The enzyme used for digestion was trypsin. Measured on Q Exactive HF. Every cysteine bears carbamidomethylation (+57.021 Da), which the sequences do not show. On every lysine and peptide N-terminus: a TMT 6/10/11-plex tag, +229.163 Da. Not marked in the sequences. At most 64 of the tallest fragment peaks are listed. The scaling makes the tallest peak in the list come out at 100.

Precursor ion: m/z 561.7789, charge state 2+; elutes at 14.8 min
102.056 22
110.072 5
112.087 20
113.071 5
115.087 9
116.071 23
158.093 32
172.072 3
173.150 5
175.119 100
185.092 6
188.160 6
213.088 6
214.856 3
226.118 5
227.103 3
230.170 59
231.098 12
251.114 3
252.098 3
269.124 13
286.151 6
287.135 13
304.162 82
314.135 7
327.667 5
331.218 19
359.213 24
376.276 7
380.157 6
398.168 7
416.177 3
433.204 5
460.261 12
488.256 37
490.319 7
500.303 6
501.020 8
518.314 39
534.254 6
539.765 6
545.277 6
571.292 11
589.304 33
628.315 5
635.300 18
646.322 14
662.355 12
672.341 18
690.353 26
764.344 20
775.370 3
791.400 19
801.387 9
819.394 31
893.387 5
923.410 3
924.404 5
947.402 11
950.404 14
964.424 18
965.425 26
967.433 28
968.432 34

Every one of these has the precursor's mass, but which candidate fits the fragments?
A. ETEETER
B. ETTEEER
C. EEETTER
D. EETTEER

Best fit: D
Matched b and y ion counts: 8 for A, 8 for B, 7 for C and 11 for D.

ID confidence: very high
Ion assignments: {"y1": 175.12, "y2": 304.16, "y3": 433.20, "y4": 534.25, "y5": 635.30, "y6": 764.34, "b1": 359.21, "b2": 488.26, "b3": 589.30, "b4": 690.35, "b5": 819.39, "y1-NH3": 158.09, "y2-H2O": 286.15, "y2-NH3": 287.14, "y3-NH3": 416.18, "b3-H2O": 571.29, "b4-H2O": 672.34, "b5-H2O": 801.39, "a1": 331.22, "a2": 460.26, "a4": 662.36, "a5": 791.40, "internal-ET-H2O": 213.09, "internal-ET": 231.10, "Imm-E": 102.06, "Imm-R-NH3": 112.09, "whole tag": 230.17}